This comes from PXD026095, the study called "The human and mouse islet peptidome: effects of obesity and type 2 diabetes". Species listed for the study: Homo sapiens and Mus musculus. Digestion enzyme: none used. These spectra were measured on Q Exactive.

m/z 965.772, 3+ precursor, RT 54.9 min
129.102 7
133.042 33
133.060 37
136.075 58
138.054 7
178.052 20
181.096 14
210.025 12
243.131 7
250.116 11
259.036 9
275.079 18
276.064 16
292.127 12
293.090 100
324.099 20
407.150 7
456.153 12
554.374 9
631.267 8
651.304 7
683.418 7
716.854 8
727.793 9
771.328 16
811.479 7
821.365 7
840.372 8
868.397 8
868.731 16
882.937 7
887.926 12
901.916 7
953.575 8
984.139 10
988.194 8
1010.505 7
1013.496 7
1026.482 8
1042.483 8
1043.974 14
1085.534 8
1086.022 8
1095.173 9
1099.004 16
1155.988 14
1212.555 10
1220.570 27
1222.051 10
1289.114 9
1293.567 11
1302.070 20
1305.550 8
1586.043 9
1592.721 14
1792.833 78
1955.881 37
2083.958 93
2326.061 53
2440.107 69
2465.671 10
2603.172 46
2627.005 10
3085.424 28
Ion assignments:
y2: 293.090
b17: 2083.958
b15: 1792.833
b20: 2440.107
imm Y: 136.075
b19: 2326.061
b21: 2603.172
y1: 133.060
b16: 1955.881
imm C(cam): 133.042
b20++: 1220.570
YC(cam) internal: 324.099
y2-H2O: 275.079
y2-NH3: 276.064
b13: 1592.721
b15-H2O++: 887.926
YQ internal: 292.127
y3: 456.153
b21-NH3++: 1293.567
b5: 554.374
b12++: 716.854
b14++: 840.372
b17++: 1042.483
b11-H2O++: 651.304
b6: 683.418
b7: 811.479
LE internal: 243.131
Candidates:
* KRGIVEQC(cam)C(cam)TSIC(cam)SLYQLENYC(cam)N [99%]
Theoretical neutral mass: 2894.2820 Da
Bonds covered: 13 of 22
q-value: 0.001
Protein's organism: Homo sapiens
Precursor neutral mass: 2894.294 Da
Stretches of unproven order: K1-V5, C8-I12, L18-E19